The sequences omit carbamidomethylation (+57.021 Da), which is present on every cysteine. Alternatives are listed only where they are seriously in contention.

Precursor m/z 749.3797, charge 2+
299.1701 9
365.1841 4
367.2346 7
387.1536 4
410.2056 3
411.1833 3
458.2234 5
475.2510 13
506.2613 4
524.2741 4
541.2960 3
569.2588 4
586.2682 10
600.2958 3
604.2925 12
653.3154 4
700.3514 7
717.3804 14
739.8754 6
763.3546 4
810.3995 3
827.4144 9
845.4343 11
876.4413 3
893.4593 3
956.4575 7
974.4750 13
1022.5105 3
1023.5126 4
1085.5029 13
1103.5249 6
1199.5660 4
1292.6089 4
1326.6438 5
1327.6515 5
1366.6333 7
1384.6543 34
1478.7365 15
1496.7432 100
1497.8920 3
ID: not identified
Neutral mass: 1496.745 Da

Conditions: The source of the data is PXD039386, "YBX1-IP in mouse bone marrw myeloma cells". The biological material was derived from Mus musculus. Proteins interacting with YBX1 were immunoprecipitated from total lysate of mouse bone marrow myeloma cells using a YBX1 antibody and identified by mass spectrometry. Experimental condition: material: bone marrow myeloma cells; treatment: immunoprecipitation with anti-YBX1 antibody; extract: YBX1 immunoprecipitate, in-gel trypsin digest. Proteolysis was carried out with trypsin. MS/MS on Q Exactive HF, fragmentation by CID.